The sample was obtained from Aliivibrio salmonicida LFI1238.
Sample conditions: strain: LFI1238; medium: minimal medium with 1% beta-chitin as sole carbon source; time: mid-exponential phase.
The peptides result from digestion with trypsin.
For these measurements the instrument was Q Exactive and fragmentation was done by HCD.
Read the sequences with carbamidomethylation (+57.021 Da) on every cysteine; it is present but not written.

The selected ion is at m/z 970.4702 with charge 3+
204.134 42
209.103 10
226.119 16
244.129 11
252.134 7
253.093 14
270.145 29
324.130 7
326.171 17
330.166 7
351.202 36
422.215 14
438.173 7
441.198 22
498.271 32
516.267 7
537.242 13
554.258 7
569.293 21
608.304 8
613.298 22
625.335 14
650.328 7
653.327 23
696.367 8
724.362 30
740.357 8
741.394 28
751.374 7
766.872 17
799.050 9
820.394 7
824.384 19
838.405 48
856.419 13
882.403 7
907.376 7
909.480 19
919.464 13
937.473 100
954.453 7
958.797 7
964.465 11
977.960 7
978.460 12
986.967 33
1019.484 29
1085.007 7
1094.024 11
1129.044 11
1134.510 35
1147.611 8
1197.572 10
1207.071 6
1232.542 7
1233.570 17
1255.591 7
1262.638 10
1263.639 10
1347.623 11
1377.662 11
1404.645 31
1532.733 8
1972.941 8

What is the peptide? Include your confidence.
VSTLDHANVPLDDKGNVDYDKDFFGK
Conf.: secure, 99%

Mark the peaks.
204.134: y2; 351.202: y3; 498.271: y4; 613.298: y5; 741.394: y6; 856.419: y7; 1019.484: y8; 1134.510: y9; 1233.570: y10; 1347.623: y11; 1404.645: y12; 1532.733: y13; 766.872: y13^2+; 824.384: y14^2+; 1972.941: y17; 986.967: y17^2+; 1129.044: y20^2+; 1197.572: y21^2+; 516.267: b5; 653.327: b6; 724.362: b7; 838.405: b8; 937.473: b9; 1147.611: b11; 1262.638: b12; 1377.662: b13; 1085.007: b20^2+; 977.960: y17-18^2+; 978.460: y17-17^2+; 270.145: b3-18; 820.394: b8-18; 919.464: b9-18; 625.335: a6; 696.367: a7; 909.480: a9; 964.465: precursor-18^3+; 209.103: internal-HA; 244.129: internal-DK; 253.093: internal-DH; 324.130: internal-DHA; 326.171: internal-PLD; 330.166: internal-TLD; 422.215: internal-HANV; 438.173: internal-DHAN; 441.198: internal-PLDD; 569.293: internal-PLDDK; 1263.639: b12 13C

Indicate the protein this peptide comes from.
Asparagine--tRNA ligase (asnS, B6EKD0), residues 179 to 204.

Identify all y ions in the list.
y2, y3, y4, y5, y6, y7, y8, y9, y10, y11, y12, y13, y14, y17, y20 and y21.